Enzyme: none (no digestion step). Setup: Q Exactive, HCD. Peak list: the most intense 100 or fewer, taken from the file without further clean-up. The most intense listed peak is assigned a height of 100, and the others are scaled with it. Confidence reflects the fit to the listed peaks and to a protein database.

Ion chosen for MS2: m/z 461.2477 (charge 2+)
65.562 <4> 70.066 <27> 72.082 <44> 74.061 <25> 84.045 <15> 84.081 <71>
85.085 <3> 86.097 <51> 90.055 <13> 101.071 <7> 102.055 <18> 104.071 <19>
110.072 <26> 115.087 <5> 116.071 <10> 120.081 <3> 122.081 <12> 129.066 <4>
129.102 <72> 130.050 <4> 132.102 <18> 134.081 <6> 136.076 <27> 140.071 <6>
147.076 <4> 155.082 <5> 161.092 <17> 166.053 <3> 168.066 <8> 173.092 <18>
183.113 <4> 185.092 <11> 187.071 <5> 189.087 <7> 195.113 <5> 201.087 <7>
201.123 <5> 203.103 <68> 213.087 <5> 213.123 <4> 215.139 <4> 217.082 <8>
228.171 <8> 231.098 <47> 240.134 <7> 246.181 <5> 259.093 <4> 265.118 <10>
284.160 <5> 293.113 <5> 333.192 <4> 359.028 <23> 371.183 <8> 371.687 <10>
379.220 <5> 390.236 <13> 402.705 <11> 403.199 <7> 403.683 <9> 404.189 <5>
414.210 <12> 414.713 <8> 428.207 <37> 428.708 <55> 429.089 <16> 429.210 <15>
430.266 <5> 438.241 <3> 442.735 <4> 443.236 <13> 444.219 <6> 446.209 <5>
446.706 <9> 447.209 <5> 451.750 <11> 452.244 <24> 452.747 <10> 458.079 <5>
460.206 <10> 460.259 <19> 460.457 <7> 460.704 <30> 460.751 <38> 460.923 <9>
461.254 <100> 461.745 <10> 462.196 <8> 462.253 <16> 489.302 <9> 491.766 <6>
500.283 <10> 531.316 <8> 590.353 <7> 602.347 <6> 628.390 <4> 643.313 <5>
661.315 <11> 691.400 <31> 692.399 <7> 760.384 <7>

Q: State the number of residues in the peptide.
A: The peptide is 9 residues long.

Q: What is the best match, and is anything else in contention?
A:
1. TETTVKTAA - confident

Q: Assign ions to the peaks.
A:
90.055 y1
161.092 y2
390.236 y4
489.302 y5
590.353 y6
691.400 y7
231.098 b2
213.087 b2-H2O
74.061 a1
203.103 a2
452.244 precursor-H2O++
430.266 internal TTVK
72.082 Imm-V
84.045 Imm-E-H2O
84.081 Imm-K-NH3
102.055 Imm-E
85.085 Imm-K-NH3 isotope
452.747 precursor-H2O++ isotope
692.399 y7 isotope

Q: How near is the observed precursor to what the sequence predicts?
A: The m/z should be 461.2480 in theory, so the error is -0.7 ppm.

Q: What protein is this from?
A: Tapasin-related protein (TAPBPL, Q9BX59), residues 132 to 140.

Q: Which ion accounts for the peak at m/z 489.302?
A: mz=489.302; ion=y5; description=the last 5 residues (VKTAA), charge 1+